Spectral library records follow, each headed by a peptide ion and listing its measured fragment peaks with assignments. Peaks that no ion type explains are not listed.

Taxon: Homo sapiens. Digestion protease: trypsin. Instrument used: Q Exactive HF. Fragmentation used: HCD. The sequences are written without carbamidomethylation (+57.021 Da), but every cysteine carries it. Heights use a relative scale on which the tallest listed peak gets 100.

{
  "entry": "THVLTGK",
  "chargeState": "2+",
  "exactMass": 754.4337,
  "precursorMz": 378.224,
  "data": {"129.102": [89.5, "y1-H2O+"], "130.086": [31.3, "y1-NH3+"], "147.113": [37.2, "y1+"], "186.124": [12.9, "y2-H2O+"], "204.134": [36.0, "y2+"], "209.139": [11.3, "int. HV-CO"], "211.118": [15.7, "a2+"], "221.103": [14.2, "b2-H2O+"], "237.134": [18.4, "int. HV"], "239.114": [100.0, "b2+"], "305.181": [47.5, "y3+"], "327.700": [75.1, "y6++"], "338.182": [35.2, "b3+"], "418.266": [31.9, "y4+"], "517.334": [71.7, "y5+"]}
}
Est. probability: 0.99

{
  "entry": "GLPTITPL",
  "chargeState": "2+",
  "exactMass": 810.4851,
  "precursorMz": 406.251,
  "data": {"143.118": [100.0, "a2+"], "171.113": [30.0, "b2+"], "181.097": [27.8, "int. PT-H2O"], "199.108": [32.2, "int. PT"], "215.139": [8.8, "int. TI"], "229.155": [97.0, "y2+"], "312.191": [17.6, "y3-H2O+"], "330.202": [10.5, "y3+"], "351.202": [4.9, "b4-H2O+"], "369.213": [13.5, "b4+"], "413.239": [49.2, "int. PTIT"], "464.287": [4.2, "b5-H2O+"], "510.292": [7.2, "int. PTITP"]}
}
Est. probability: 0.95